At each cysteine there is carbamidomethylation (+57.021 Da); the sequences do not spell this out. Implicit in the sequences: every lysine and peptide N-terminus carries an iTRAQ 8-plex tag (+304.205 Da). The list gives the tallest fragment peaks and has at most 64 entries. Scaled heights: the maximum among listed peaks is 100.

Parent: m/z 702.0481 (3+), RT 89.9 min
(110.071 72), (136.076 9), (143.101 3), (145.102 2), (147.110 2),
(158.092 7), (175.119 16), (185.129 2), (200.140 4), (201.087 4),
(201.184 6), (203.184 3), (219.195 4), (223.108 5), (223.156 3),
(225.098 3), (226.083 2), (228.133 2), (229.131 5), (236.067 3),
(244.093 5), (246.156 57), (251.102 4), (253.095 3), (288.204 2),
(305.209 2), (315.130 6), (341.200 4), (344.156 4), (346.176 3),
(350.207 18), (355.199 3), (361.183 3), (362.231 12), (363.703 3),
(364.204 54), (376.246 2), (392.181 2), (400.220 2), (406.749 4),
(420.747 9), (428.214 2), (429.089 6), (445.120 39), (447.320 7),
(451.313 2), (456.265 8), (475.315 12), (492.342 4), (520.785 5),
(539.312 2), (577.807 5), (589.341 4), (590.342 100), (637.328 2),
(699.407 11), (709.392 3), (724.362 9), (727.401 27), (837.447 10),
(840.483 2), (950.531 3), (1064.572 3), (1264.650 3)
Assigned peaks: 175.12 -> y1+, 246.16 -> y2+, 361.18 -> y3+, 637.33 -> y5+, 724.36 -> y6+, 837.45 -> y7+, 950.53 -> y8+, 1064.57 -> y9+, 1264.65 -> y11+, 362.23 -> b1+, 475.32 -> b2+, 590.34 -> b3+, 727.40 -> b4+, 364.20 -> b4++, 840.48 -> b5+, 420.75 -> b5++, 456.27 -> b6++, 520.79 -> b7++, 577.81 -> b8++, 158.09 -> y1-NH3+, 229.13 -> y2-NH3+, 344.16 -> y3-NH3+, 709.39 -> b4-H2O+, 355.20 -> b4-H2O++, 447.32 -> a2+, 699.41 -> a4+, 185.13 -> internal IA, 200.14 -> internal NI-CO, 201.09 -> internal AE, 223.11 -> internal SY-CO, 225.10 -> internal DH-CO, 226.08 -> internal EN-H2O, 228.13 -> internal NI, 244.09 -> internal EN, 251.10 -> internal SY, 253.10 -> internal DH, 315.13 -> internal AEN, 392.18 -> internal YLD, 428.21 -> internal IAEN, 110.07 -> Imm-H, 136.08 -> Imm-Y, 305.21 -> cleaved tag
Best candidate: GLDHIAENILSYLDAR (99%)
Share of listed intensity explained: 81%
Neutral mass: 2103.122 Da

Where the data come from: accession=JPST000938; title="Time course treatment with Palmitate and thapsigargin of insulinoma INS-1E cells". Taxonomy: Rattus rattus. Recorded for this sample: material: INS-1E insulinoma cells; strain: INS-1E. Enzymatic digestion was performed using trypsin. MS2 spectra: HCD, acquired on LTQ Orbitrap Velos.